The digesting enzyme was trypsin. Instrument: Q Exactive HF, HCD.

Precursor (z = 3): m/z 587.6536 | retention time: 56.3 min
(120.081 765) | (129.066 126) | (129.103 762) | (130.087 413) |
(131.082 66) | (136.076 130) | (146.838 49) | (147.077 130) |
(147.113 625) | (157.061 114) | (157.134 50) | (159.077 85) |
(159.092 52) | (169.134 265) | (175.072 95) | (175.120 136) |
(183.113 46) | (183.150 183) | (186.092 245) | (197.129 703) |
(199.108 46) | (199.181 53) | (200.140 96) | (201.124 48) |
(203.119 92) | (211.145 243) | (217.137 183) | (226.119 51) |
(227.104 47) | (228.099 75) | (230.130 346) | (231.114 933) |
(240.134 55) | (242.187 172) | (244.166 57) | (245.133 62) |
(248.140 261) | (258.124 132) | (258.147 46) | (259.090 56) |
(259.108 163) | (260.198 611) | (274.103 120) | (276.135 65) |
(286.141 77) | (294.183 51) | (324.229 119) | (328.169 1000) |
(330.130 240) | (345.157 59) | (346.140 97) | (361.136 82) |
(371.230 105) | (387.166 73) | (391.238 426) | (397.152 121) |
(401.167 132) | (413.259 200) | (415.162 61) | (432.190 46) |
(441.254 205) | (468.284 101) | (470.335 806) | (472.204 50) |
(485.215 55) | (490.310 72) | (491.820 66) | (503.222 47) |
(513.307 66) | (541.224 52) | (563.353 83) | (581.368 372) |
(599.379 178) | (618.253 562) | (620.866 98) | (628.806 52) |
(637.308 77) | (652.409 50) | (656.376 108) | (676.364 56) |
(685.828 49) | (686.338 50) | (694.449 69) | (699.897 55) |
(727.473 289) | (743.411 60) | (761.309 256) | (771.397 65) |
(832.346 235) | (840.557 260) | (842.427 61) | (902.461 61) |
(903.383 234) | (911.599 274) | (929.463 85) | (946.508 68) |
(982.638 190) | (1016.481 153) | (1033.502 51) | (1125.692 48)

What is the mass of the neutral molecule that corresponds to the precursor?
Subtract 1.00728 from the m/z and multiply the result by 3: 1759.939 Da.

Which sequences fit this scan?
QFSSADE(me)AALKEPIIK (confidence 90%)

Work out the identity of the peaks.
147.113 = y1, 260.198 = y2, 470.335 = y4, 599.379 = y5, 727.473 = y6, 840.557 = y7, 911.599 = y8, 982.638 = y9, 491.820 = y9++, 1125.692 = y10, 563.353 = y10++, 620.866 = y11++, 656.376 = y12++, 699.897 = y13++, 743.411 = y14++, 276.135 = b2, 129.103 = y1-H2O, 130.087 = y1-NH3, 242.187 = y2-H2O, 581.368 = y5-H2O, 258.124 = b2-H2O, 259.108 = b2-NH3, 345.157 = b3-H2O, 346.140 = b3-NH3, 432.190 = b4-H2O, 503.222 = b5-H2O, 618.253 = b6-H2O, 761.309 = b7-H2O, 832.346 = b8-H2O, 903.383 = b9-H2O, 1016.481 = b10-H2O, 637.308 = b12-H2O++, 248.140 = a2, 131.082 = internal SA-CO, 147.077 = internal SS-CO, 157.061 = internal SS-H2O, 159.077 = internal SA, 175.072 = internal SS, 183.150 = internal PI-CO, 199.108 = internal EP-CO, 211.145 = internal PI, 227.104 = internal EP, 240.134 = internal KE-H2O, 258.147 = internal KE, 274.103 = internal SAD, 286.141 = internal E(me)AA, 324.229 = internal PII, 330.130 = internal ADE(me), 361.136 = internal SSAD, 371.230 = internal LKE, 401.167 = internal ADE(me)A, 468.284 = internal LKEP, 120.081 = imm. F

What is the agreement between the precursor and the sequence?
theoretical_mz=587.6525; error=+1.9 ppm.

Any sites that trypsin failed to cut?
The peptide has 1, after K11.